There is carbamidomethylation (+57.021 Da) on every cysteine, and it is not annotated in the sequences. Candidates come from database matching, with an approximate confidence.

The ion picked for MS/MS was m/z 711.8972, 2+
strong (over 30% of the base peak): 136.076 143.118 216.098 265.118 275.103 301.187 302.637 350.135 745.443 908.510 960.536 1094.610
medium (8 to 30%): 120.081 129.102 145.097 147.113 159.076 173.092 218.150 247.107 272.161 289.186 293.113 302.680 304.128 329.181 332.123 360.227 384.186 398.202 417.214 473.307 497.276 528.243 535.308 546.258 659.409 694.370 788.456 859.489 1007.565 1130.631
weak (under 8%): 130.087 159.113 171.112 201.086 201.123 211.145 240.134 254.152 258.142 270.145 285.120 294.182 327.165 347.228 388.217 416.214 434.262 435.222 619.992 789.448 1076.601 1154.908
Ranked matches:
1. TGGISVYPLTSSIK - 99%
Mods: none
Molecular formula: C64H107N15O21
Theoretical neutral mass: 1421.7766 Da
Error: +2.3 ppm
Protein match: Peptidase M16C associated domain-containing protein (LOC100836872, I1IEX5)
Taxon: Brachypodium distachyon
Observed mass: 1421.780 Da
Fragment assignments: y1-H2O at 129.102, y1-NH3 at 130.087, immonium Y at 136.076, y1 at 147.113, b2 at 159.076, b3 at 216.098, a4 at 301.187, b4 at 329.181, y3 at 347.228, a5 at 388.217, b5-H2O at 398.202, b5 at 416.214, y4 at 434.262, b6-H2O at 497.276, y5 at 535.308, y7 at 745.443, y8 at 908.510, y10-H2O at 1076.601, y10 at 1094.610

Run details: The sample is from Brachypodium distachyon. Recorded for this sample: material: leaf; health: healthy; extract: co-immunoprecipitation eluate, in-gel trypsin digest. The digesting enzyme was trypsin. These are HCD spectra acquired on Q Exactive HF.